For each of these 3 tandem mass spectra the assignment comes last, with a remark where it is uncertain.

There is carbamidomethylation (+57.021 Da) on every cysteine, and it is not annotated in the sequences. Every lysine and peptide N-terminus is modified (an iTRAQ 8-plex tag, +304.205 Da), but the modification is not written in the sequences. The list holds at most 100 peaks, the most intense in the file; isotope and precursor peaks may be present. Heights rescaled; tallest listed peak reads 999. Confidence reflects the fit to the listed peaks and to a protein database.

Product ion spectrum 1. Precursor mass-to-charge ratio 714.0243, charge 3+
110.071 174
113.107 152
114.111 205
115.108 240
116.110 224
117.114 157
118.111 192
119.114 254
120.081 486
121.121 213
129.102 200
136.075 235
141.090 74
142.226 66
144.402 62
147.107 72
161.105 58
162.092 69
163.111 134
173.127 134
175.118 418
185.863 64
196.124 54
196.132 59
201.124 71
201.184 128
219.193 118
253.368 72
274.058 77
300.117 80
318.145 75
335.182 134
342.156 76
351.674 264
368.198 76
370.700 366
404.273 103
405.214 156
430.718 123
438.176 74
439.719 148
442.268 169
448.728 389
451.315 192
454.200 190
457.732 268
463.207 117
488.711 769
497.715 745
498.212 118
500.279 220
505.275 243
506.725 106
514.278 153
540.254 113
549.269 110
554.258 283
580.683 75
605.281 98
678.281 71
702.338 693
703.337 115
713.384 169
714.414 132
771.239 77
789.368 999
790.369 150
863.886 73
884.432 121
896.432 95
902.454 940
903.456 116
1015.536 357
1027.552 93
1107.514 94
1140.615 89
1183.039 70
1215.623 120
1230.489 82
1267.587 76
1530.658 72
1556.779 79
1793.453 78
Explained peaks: y7+ 789.37, y8+ 902.45, b7-H2O++ 497.72, y6+ 702.34, y1+ 175.12, b5-H3PO4++ 370.70, y9+ 1015.54, b8-H2O++ 554.26, b7-H3PO4++ 457.73, y6++ 351.67, reporter 119.11, reporter 115.11, reporter 116.11, reporter 121.12, reporter 114.11, reporter 118.11, b6-H2O++ 454.20, H immonium 110.07, b1+ 442.27, reporter 117.11, b8-H3PO4++ 514.28, reporter 113.11, y7+ iso1 790.37, b4-H3PO4++ 335.18, int SL-CO 173.13, y8-H2O+ 884.43, b7-H2O++ iso1 498.21, b6++ 463.21, y8+ iso1 903.46, y6+ iso1 703.34, b7++ 506.73, y5+ 605.28, b8-H2O+ 1107.51, b8-H3PO4+ 1027.55, b9-H3PO4+ 1140.62, int SL 201.12
Putative IDs:
- HGTS(ph)ASSLLLSPTEAER, fair
- HGT(ph)SASSLLLSPTEAER, speculative
Protein match: Pentatricopeptide repeat-containing protein (PTTT1_LOCUS51630, A0A8J9SI70)

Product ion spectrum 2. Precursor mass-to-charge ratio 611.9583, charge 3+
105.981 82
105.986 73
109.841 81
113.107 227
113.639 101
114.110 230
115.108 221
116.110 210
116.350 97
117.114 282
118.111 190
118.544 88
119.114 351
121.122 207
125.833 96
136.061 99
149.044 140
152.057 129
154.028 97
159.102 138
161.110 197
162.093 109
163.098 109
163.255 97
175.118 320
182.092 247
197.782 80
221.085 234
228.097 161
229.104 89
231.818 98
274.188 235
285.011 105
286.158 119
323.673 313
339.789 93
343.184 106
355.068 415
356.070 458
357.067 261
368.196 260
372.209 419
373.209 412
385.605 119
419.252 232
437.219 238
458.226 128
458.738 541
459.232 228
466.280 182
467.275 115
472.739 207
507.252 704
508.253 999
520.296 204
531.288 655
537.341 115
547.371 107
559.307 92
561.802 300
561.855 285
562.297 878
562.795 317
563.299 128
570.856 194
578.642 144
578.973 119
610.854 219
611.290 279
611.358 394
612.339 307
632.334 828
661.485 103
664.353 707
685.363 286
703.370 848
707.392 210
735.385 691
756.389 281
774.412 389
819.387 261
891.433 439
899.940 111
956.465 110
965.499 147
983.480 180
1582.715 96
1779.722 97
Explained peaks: y7+ 703.37, y6+ 632.33, b4+ 664.35, b5+ 735.39, y5+ 531.29, b7-H3PO4+ 891.43, y8+ 774.41, reporter 119.11, y1+ 175.12, y7-H2O+ 685.36, reporter 117.11, y8-H2O+ 756.39, y2+ 274.19, b1+ 419.25, reporter 114.11, reporter 113.11, reporter 115.11, reporter 116.11, a5+ 707.39, reporter 121.12, b2+ 520.30, reporter 118.11, y7-H2O++ 343.18
Putative IDs:
- NTSGASS(ph)AAATGAEVR, fair
- NTSGAS(ph)SAAATGAEVR, speculative
Protein match: CUE domain-containing protein (PTTT1_LOCUS3880, A0A8J9RYQ3)

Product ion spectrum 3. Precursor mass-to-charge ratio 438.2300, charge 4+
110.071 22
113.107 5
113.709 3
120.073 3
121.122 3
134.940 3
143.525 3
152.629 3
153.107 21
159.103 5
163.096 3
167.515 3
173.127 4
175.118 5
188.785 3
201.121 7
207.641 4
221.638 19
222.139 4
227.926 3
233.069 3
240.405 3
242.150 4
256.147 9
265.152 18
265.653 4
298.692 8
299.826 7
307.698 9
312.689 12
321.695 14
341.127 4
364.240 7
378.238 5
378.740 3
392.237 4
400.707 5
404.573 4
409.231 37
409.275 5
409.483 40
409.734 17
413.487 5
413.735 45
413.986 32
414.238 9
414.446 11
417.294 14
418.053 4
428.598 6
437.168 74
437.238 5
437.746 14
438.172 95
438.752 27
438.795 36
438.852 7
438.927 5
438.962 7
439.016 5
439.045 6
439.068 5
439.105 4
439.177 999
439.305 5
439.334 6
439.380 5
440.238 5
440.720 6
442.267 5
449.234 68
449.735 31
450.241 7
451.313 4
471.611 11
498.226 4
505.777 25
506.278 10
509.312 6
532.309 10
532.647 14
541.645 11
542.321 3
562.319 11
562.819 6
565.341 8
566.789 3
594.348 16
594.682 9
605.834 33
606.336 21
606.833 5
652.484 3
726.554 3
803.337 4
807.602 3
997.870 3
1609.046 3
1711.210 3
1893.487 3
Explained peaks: y8-H3PO4++ 449.23, precursor-H3PO4++++ 413.74, y11-H3PO4++ 605.83, precursor-H3PO4++++ iso1 413.99, y8-H3PO4++ iso1 449.74, y9-H3PO4++ 505.78, H immonium 110.07, y11-H3PO4++ iso1 606.34, b1++ 221.64, b2++ 265.15, b3++ 321.70, b3-H2O++ 312.69, y10-H3PO4++ 562.32, y9-H3PO4++ iso1 506.28, b2-H2O++ 256.15, precursor-H3PO4++++ iso2 414.24, int SL 201.12, y8-H3PO4++ iso2 450.24, y10-H3PO4++ iso1 562.82, y1+ 175.12, y7-H3PO4++ 400.71, y11-H3PO4++ iso2 606.83, b4++ 378.24, b1+ 442.27, reporter 113.11, b2++ iso1 265.65, y8++ 498.23, int SL-CO 173.13, b1++ iso1 222.14, reporter 121.12, b4++ iso1 378.74
Putative IDs:
- HSLLPSQAS(ph)NRR, fair
- HSLLPS(ph)QASNRR, speculative
Protein match: Uncharacterized protein (PTTT1_LOCUS53280, A0A8J9SJU3)

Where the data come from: The sample analysed here came from Phaeodactylum tricornutum. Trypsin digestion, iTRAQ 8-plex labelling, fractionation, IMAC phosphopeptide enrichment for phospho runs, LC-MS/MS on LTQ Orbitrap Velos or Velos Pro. Protease: trypsin. Measured on LTQ Orbitrap Velos.